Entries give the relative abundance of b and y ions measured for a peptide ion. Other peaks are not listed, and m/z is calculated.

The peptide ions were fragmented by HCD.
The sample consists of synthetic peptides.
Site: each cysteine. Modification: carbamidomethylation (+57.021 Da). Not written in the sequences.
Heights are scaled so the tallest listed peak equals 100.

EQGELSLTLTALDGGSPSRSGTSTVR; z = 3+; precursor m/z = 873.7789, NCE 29
picco 175.119: 20 (y1); picco 258.108: 20 (b2); picco 315.130: 9 (b3); picco 444.173: 13 (b4); picco 557.257: 7 (b5); picco 624.818: 64 (y13++); picco 682.332: 28 (y14++); picco 738.874: 27 (y15++)
picco 774.392: 31 (y16++); picco 824.916: 57 (y17++); picco 881.458: 43 (y18++); picco 931.982: 100 (y19++); picco 988.524: 54 (y20++); picco 1032.040: 76 (y21++); picco 1047.554: 15 (y10); picco 1088.582: 37 (y22++)
picco 1181.614: 34 (y24++)

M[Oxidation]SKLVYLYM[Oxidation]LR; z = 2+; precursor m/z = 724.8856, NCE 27
picco 175.119: 18 (y1); picco 235.075: 19 (b2); picco 363.170: 19 (b3); picco 476.254: 39 (b4); picco 575.322: 35 (b5); picco 598.302: 23 (y4); picco 607.852: 28 (y9++); picco 711.386: 29 (y5)
picco 738.385: 10 (b6); picco 874.449: 100 (y6); picco 973.518: 83 (y7); picco 1086.602: 52 (y8)

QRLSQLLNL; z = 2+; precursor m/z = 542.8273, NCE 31
picco 132.102: 8 (y1); picco 246.145: 32 (y2); picco 285.167: 3 (b2); picco 307.174: 11 (b5++); picco 359.229: 3 (y3); picco 363.716: 12 (b6++); picco 398.251: 2 (b3); picco 420.259: 2 (b7++)
picco 477.280: 1 (b8++); picco 485.283: 6 (b4); picco 613.342: 61 (b5); picco 726.426: 100 (b6); picco 839.510: 69 (b7); picco 953.553: 13 (b8)

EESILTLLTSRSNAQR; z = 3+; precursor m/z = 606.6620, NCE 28
picco 175.119: 1 (y1); picco 259.092: 7 (b2); picco 303.178: 1 (y2); picco 346.124: 3 (b3); picco 366.199: 1 (y6++); picco 374.215: 1 (y3); picco 409.715: 2 (y7++); picco 459.209: 1 (b4)
picco 460.239: 10 (y8++); picco 488.258: 1 (y4); picco 516.781: 17 (y9++); picco 572.293: 1 (b5); picco 573.323: 24 (y10++); picco 575.290: 1 (y5); picco 622.348: 1 (b11++); picco 623.847: 85 (y11++)
picco 680.389: 100 (y12++); picco 736.931: 10 (y13++); picco 780.447: 39 (y14++); picco 786.424: 1 (b7); picco 844.968: 2 (y15++)

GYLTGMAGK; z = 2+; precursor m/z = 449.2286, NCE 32
picco 147.113: 10 (y1); picco 204.134: 33 (y2); picco 221.092: 49 (b2); picco 275.171: 44 (y3); picco 334.176: 6 (b3); picco 339.186: 2 (y7++); picco 406.212: 11 (y4); picco 435.224: 3 (b4)
picco 463.233: 52 (y5); picco 564.281: 100 (y6); picco 677.365: 67 (y7)

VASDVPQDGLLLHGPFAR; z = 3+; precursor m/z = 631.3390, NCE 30
picco 171.113: 20 (b2); picco 175.119: 2 (y1); picco 246.156: 1 (y2); picco 258.145: 3 (b3); picco 342.682: 2 (y6++); picco 373.172: 18 (b4); picco 399.224: 2 (y7++); picco 455.767: 1 (y8++)
picco 472.240: 4 (b5); picco 490.277: 4 (y4); picco 512.309: 1 (y9++); picco 540.819: 4 (y10++); picco 547.299: 24 (y5); picco 598.333: 5 (y11++); picco 662.362: 5 (y12++); picco 684.358: 25 (y6)
picco 701.870: 5 (b14++); picco 710.888: 100 (y13++); picco 760.423: 11 (y14++); picco 797.442: 14 (y7); picco 817.936: 2 (y15++); picco 861.452: 11 (y16++); picco 896.971: 5 (y17++); picco 910.526: 11 (y8)
picco 1023.610: 2 (y9); picco 1080.631: 9 (y10); picco 1195.658: 9 (y11); picco 1323.717: 2 (y12); picco 1420.770: 5 (y13)